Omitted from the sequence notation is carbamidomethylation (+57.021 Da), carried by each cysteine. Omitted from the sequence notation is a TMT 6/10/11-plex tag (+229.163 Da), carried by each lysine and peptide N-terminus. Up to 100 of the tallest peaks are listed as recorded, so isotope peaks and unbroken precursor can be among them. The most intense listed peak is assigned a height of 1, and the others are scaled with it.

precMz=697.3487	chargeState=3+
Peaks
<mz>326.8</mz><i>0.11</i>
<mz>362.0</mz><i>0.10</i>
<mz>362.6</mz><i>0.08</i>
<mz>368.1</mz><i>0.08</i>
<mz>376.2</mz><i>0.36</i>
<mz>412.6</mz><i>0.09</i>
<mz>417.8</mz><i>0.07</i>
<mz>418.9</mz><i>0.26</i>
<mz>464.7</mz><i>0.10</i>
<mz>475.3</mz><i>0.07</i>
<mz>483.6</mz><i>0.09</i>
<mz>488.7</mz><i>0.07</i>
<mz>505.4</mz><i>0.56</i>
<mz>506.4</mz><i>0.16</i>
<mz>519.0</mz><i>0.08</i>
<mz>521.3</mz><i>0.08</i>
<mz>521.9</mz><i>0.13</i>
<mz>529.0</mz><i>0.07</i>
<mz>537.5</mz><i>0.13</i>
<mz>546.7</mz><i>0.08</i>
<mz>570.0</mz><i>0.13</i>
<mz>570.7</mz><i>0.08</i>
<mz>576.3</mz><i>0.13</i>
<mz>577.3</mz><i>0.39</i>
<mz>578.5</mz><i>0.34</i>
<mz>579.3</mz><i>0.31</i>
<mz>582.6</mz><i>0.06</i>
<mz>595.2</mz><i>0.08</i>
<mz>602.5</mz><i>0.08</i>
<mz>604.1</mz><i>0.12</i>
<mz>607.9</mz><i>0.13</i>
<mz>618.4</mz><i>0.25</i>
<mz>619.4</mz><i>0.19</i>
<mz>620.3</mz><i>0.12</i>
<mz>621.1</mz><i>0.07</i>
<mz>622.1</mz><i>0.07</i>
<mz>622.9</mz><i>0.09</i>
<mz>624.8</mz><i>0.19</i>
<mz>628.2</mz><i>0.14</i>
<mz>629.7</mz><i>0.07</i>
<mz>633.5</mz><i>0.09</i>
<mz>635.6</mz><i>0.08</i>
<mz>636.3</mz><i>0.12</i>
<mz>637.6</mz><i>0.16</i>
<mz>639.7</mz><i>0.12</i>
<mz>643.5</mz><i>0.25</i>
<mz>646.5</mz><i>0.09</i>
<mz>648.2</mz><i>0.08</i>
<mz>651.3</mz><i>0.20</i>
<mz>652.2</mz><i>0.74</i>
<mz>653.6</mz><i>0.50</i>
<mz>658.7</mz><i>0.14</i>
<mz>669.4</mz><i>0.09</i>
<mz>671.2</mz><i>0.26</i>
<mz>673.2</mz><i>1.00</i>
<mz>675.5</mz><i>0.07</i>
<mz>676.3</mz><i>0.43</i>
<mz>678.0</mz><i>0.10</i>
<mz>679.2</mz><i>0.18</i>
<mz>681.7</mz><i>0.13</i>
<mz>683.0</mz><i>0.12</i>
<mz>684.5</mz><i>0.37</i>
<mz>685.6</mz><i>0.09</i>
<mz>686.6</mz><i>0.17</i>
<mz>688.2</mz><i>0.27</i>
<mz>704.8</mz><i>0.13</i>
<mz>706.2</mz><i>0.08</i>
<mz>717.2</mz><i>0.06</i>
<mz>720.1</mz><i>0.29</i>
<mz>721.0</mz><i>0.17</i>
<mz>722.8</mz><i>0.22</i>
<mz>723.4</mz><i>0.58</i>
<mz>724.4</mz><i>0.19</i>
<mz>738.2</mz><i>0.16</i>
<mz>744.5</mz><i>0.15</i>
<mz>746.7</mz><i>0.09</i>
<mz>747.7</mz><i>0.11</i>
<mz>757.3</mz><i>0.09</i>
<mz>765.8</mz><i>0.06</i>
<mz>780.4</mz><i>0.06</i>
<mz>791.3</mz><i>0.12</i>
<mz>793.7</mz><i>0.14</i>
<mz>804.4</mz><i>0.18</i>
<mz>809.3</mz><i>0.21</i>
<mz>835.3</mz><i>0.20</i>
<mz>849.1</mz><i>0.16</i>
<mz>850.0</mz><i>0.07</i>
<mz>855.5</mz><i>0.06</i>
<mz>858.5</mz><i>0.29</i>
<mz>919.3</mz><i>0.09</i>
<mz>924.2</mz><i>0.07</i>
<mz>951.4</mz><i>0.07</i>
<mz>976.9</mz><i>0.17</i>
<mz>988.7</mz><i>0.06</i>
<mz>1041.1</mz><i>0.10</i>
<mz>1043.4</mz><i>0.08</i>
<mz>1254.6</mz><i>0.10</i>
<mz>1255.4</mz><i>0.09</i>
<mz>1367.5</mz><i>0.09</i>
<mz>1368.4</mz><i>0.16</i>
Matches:
- M[Oxidation]LSPANS[Phospho]LDIAM[Oxidation]EK (75%)
- M[Oxidation]LS[Phospho]PANSLDIAM[Oxidation]EK (25%)
Protein match: Zinc finger protein 40 (HIVEP1, P15822)
Location: 1747-1760
What each peak is (best match): 326.8 -> y3(2+), 376.2 -> y1, 418.9 -> y5(2+), 464.7 -> b7-H3PO4(2+), 505.4 -> y2, 506.4 -> y2 isotope, 521.3 -> b8-H3PO4(2+), 570.7 -> b8(2+), 577.3 -> b3, 635.6 -> b10-H3PO4(2+), 652.2 -> y3, 673.2 -> y9(2+), 675.5 -> b10-H2O(2+), 684.5 -> b10(2+), 723.4 -> y4, 724.4 -> y4 isotope, 744.5 -> b12-H3PO4(2+), 757.3 -> y11(2+), 951.4 -> y6, 1254.6 -> b9, 1255.4 -> b9 isotope

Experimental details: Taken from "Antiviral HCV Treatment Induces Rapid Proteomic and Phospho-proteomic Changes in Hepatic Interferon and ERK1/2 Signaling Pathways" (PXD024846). Organism of origin: Homo sapiens. Recorded for this sample: material: liver biopsy; clinical group: chronic hepatitis C virus infection; treatment: before and after direct-acting antiviral therapy mixed in TMT plex. MS instrument: Orbitrap Fusion. MS2 resolution: low (0.5 m/z tolerance).